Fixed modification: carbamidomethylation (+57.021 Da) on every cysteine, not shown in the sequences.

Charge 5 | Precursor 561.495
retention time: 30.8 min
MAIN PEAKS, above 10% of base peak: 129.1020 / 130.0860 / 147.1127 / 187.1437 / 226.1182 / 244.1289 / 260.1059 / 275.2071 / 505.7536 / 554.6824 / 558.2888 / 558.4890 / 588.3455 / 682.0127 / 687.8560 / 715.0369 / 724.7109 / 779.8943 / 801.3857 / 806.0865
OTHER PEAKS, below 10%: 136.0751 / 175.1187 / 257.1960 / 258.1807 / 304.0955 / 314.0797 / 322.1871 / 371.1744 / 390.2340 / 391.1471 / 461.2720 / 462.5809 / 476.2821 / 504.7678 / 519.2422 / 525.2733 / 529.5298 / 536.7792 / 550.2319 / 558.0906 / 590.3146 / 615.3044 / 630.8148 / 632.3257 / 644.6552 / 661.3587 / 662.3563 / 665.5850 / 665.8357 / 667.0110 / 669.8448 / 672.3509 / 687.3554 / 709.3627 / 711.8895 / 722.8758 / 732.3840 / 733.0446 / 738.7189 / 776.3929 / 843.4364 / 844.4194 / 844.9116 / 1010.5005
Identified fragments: 147.1127: y1, 275.2071: y2, 390.2340: y3, 461.2720: y4, 590.3146: y5, 630.8148: y11++, 687.3554: y12++, 722.8758: y13++, 779.8943: y14++, 844.4194: y15++, 682.0127: y18+++, 724.7109: y19+++, 806.0865: y21+++, 519.2422: b4, 632.3257: b5, 672.3509: b17+++, 715.0369: b18+++, 738.7189: b19+++, 129.1020: y1-H2O, 130.0860: y1-NH3, 257.1960: y2-H2O, 258.1807: y2-NH3, 371.1744: b3-NH3, 615.3044: b5-NH3, 558.0906: p-NH3^5, 391.1471: int. MQM, 558.2888: p-NH3^5 isotope, 558.4890: p-NH3^5 2nd isotope, 687.8560: y12++ isotope
Ranked matches:
1. KMQMLKLDKENALDRAEQAEADKK (toss-up, 50%)
2. KMQMLKLDKENAIDRAEQAEADKK (toss-up, 50%)
Mass alone cannot separate the I and L versions.
Observed mass: 2802.439 Da

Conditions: Organism(s): Homo sapiens. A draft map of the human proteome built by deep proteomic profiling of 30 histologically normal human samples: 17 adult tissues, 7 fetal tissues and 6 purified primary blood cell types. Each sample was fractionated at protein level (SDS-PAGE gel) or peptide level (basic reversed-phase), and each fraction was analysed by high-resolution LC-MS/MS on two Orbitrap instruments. Experimental condition: clinical group: histologically normal; time: fetal; material: heart; extract: basic reversed-phase peptide fractionation; method: basic reversed-phase fractionation, LTQ Orbitrap Elite; fraction: 15. Proteins were proteolysed with trypsin. Dissociation method: HCD.